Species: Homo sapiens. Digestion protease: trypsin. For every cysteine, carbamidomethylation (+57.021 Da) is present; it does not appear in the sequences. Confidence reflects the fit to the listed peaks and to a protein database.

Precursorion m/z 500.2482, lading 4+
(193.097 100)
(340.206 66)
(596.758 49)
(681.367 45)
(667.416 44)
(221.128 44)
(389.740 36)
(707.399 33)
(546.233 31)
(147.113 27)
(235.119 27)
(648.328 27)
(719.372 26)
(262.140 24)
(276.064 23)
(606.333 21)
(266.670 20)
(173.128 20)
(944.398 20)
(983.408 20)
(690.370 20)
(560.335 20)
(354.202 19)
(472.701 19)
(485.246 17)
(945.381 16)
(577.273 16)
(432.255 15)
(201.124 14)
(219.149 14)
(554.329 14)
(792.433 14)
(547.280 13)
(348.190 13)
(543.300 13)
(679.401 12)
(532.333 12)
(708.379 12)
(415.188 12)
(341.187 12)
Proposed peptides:
  KRGFAFVTFDDHDTVDK [99%]
Chemical formula: C90H132N24O28 | Error: -0.3 ppm | Intensity explained: 32% | Protein match: Heterogeneous nuclear ribonucleoprotein A3 (HNRNPA3, P51991) | Location: 166-182 | Residues whose order the peaks leave open: K1-A5, D11-V15
Peak identities: y1 = 147.113; y2 = 262.140; y7++ = 415.188; y8 = 944.398; y8++ = 472.701; y9++ = 546.233; y10++ = 596.758; b5 = 560.335; b6 = 707.399; b6++ = 354.202; b5-NH3 = 543.300; b6-NH3 = 690.370; a5 = 532.333; a6 = 679.401; int FVT = 348.190
Apparently also in the isolation window: SGKAPILIATDVASR, 3+, precursor 500.29. Ions: y4 = 432.255; y5 = 547.280; b6 = 554.329; y6 = 648.328; b7 = 667.416; y7 = 719.372